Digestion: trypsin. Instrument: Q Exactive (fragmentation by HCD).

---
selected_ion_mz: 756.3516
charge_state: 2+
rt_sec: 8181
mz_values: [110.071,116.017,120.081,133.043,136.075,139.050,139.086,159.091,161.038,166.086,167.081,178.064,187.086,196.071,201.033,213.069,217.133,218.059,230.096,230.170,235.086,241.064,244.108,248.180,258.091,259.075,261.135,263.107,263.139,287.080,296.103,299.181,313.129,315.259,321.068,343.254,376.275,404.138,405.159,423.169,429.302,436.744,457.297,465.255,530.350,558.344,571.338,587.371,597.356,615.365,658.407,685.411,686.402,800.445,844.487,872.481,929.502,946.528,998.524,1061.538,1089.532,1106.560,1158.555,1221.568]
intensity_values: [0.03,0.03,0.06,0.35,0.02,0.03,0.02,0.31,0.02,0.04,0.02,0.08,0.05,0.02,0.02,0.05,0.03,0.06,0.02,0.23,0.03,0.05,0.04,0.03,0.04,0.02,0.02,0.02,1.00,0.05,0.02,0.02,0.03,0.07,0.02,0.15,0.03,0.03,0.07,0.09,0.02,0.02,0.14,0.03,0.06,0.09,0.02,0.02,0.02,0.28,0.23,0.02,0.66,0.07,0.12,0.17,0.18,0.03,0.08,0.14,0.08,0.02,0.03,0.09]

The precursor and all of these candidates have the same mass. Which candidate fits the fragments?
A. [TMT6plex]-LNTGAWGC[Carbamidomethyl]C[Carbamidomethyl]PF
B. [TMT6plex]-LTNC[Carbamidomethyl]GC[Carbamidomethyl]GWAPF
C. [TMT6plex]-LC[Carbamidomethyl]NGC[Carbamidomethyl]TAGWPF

[TMT6plex]-LNTGAWGC[Carbamidomethyl]C[Carbamidomethyl]PF, option A. Number of matched b and y ions: 11 for A, 4 for B and 3 for C.

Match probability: 99%
Interpreted peaks: Imm-F (120.081), Imm-C(cam) (133.043), Imm-W (159.091), y1 (166.086), internal GC[Carbamidomethyl] (218.059), internal C[Carbamidomethyl]P-CO (230.096), cleaved tag (230.170), internal WG (244.108), internal C[Carbamidomethyl]P (258.091), y2 (263.139), a1 (315.259), internal C[Carbamidomethyl]C[Carbamidomethyl] (321.068), b1 (343.254), internal WGC[Carbamidomethyl] (404.138), y3-H2O (405.159), y3 (423.169), a2 (429.302), b2 (457.297), a3 (530.350), b3 (558.344), a4 (587.371), b4-H2O (597.356), b4 (615.365), a5 (658.407), b5 (686.402), a6 (844.487), b6 (872.481), b7 (929.502), a8 (1061.538), b8 (1089.532)